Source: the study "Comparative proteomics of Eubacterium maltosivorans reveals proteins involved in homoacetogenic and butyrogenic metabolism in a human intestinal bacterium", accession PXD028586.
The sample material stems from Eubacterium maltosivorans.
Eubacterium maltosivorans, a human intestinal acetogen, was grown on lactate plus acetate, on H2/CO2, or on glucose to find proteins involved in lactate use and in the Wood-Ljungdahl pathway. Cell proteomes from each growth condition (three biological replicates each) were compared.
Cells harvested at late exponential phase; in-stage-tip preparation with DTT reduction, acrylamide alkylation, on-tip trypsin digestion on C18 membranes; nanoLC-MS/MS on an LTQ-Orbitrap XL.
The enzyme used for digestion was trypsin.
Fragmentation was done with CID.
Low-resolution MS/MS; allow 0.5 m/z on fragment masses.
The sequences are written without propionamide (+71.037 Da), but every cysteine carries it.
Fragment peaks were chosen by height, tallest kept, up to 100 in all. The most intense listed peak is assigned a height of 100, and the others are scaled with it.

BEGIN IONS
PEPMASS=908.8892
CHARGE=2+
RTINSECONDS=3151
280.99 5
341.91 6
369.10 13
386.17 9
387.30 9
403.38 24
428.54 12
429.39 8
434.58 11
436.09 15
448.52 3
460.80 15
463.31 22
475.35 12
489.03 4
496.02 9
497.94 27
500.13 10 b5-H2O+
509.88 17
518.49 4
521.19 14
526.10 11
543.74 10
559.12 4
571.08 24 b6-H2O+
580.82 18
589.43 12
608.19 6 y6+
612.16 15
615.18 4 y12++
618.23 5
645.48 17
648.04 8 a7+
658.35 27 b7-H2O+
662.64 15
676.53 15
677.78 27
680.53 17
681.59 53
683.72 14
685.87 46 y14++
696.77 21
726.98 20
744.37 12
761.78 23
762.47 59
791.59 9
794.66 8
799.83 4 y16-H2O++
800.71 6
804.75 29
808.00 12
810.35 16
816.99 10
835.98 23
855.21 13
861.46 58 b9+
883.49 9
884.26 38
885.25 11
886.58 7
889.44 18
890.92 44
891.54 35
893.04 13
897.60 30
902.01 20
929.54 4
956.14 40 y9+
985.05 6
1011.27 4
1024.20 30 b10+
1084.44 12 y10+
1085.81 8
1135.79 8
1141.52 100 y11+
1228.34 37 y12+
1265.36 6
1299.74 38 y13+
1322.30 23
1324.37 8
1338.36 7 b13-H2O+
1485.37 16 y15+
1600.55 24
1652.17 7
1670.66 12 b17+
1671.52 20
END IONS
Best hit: EAMDAASGQYGQFDGAAK
Assignment confidence: secure
Modified residues: none
Formula: C76H113N21O29S
Theoretical neutral mass: 1815.7734 Da
Precursor mass error: -5.2 ppm
Cleavages seen: 10 of 17
Organism: Eubacterium maltosivorans
Observed mass: 1815.764 Da
Order taken from the database: E1-M3, G11-Q12, F13-A17